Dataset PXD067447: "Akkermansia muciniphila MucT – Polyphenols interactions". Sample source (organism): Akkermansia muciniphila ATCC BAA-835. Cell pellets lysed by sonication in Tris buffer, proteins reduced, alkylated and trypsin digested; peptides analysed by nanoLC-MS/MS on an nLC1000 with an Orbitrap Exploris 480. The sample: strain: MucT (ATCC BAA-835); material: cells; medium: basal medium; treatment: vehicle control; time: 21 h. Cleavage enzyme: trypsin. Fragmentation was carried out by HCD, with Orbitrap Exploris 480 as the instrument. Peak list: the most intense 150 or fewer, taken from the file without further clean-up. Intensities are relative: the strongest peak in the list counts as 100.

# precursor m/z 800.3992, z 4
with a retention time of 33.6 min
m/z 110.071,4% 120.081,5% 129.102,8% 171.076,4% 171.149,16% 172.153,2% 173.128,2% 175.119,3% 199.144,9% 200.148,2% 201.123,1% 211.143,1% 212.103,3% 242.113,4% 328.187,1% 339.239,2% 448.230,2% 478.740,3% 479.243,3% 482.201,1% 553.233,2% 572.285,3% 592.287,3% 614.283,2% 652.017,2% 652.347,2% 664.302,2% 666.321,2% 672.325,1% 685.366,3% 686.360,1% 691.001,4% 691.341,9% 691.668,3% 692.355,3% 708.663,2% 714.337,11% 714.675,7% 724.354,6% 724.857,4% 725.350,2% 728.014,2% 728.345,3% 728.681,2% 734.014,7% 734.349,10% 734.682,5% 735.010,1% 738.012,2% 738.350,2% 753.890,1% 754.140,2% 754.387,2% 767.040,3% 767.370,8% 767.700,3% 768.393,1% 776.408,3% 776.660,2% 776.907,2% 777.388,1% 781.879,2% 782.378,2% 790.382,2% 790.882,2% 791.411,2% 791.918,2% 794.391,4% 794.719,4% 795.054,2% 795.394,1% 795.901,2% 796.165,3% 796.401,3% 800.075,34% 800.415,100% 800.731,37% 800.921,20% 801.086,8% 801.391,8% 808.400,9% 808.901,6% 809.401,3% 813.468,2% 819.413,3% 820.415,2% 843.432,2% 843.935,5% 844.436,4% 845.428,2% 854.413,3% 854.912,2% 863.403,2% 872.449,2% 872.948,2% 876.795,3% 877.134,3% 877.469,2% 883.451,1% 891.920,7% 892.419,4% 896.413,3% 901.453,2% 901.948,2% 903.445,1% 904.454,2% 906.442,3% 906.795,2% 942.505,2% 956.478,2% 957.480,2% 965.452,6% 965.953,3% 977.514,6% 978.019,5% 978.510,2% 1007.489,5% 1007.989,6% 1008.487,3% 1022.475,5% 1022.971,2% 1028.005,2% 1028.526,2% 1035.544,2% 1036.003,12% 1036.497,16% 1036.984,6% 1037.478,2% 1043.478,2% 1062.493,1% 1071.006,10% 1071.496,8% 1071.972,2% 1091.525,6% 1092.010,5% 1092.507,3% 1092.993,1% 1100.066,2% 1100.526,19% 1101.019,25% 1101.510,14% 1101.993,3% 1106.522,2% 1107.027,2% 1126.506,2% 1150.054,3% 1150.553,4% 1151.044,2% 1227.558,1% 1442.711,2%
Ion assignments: 175.119: y1, 572.285: y4, 685.366: y5, 813.468: y6, 942.505: y7, 724.354: y11^2, 808.400: y13^2, 872.449: y14^2, 977.514: y16^2, 652.017: y16^3, 768.393: y19^3, 753.890: y26^4, 482.201: b5, 553.233: b6, 666.321: b7, 767.370: b8, 896.413: b9, 1043.478: b10, 1126.506: b11-18, 1227.558: b12-18, 614.283: b12-18^2, 795.901: precursor-18^4, 339.239: internal-PLK, 110.071: Imm-H, 120.081: Imm-F, 652.347: y16^3 iso1, 724.857: y11^2 iso1, 754.140: y26^4 iso1, 754.387: y26^4 iso2, 808.901: y13^2 iso1, 809.401: y13^2 iso2, 872.948: y14^2 iso1, 978.019: y16^2 iso1
Putative peptide: ADGTHAITEFTTPLKPAPC[+71.0371]SFEKIYFSR
How sure: very low
Neutral mass: 3197.568 Da